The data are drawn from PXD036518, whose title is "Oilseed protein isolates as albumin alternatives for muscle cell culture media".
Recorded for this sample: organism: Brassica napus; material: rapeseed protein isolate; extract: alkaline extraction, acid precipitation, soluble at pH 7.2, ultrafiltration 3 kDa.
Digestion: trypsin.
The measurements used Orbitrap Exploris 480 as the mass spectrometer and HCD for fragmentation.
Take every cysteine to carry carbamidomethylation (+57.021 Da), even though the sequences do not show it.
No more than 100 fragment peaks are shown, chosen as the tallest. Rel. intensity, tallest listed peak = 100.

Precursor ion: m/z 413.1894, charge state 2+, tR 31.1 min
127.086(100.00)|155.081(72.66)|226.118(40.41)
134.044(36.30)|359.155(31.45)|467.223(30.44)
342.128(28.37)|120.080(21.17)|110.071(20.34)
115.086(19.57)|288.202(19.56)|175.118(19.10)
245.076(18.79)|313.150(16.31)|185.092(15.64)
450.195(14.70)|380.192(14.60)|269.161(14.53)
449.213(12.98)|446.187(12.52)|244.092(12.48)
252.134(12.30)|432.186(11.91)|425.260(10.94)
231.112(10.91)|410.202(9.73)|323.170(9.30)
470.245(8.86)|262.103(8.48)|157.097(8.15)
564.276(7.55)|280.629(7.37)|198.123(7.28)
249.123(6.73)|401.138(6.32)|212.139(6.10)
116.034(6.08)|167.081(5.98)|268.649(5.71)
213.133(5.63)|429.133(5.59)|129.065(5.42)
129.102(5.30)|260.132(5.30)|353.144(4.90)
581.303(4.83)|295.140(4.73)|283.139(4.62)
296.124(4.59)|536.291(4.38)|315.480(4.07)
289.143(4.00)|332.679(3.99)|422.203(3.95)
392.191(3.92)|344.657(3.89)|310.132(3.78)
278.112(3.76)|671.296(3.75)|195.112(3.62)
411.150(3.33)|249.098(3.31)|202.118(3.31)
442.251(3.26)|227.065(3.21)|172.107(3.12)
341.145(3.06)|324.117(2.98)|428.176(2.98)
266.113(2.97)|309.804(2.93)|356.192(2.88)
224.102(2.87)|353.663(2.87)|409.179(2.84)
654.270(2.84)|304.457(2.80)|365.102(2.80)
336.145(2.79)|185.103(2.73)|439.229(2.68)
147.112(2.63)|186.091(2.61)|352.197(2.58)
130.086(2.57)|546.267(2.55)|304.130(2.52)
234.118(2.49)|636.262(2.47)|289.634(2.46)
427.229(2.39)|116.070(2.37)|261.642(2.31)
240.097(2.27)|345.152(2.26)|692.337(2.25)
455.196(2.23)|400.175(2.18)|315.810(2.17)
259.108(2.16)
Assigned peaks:
y1+: 134.04
y2+: 262.10
y3+: 359.16
y4+: 446.19
y6+: 671.30
b2+: 155.08
b3+: 252.13
b4+: 380.19
b5+: 467.22
b6+: 564.28
b7+: 692.34
y1-H2O+: 116.03
y2-H2O+: 244.09
y2-NH3+: 245.08
y3-H2O+: 341.15
y3-NH3+: 342.13
y4-H2O+: 428.18
y6-NH3+: 654.27
b5-H2O+: 449.21
b5-NH3+: 450.20
b6-H2O+: 546.27
a2+: 127.09
a4+: 352.20
a5+: 439.23
int(SP-CO): 157.10
int(SP-H2O): 167.08
int(SP): 185.09
int(PP): 195.11
int(PQ-CO): 198.12
int(PQ): 226.12
int(PQS-H2O): 295.14
int(PQS): 313.15
int(PPQ): 323.17
int(PPQS): 410.20
Best candidate: GPPQSPQD (confidence 99%)
Modified residues: none; Formula: C34H52N10O14; Calculated monoisotopic mass: 824.3664 Da; Precursor mass error: -2.7 ppm; Cleavage: one end was not made by the enzyme